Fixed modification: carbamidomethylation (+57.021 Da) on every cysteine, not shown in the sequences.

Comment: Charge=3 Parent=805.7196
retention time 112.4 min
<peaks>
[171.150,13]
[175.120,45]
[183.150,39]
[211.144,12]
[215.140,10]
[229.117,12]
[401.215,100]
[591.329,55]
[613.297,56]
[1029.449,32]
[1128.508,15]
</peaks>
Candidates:
* WTQAILDLM(+15.99)QAVDDSVPDPER [strong]
Modifications: oxidation on M9
Calculated mass: 2414.1424 Da
Error: -2.2 ppm
Intensity explained: 67%
Backbone bonds with an ion: 5 of 20
Source protein: Elongation factor Tu (tuf, A0ACD4B3X4)
Precursor neutral mass: 2414.137 Da
Order taken from the database: W1-A11, D13-V16, P17-D18, P19-E20
Peak identities:
401.215: y3
613.297: y5
175.120: y1
1029.449: y9
1128.508: y10
229.117: LD internal

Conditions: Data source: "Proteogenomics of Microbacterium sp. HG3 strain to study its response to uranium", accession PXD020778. The analysed material came from Microbacterium sp. Sample details: strain: HG3. Digestion: trypsin. MS instrument: Q Exactive HF.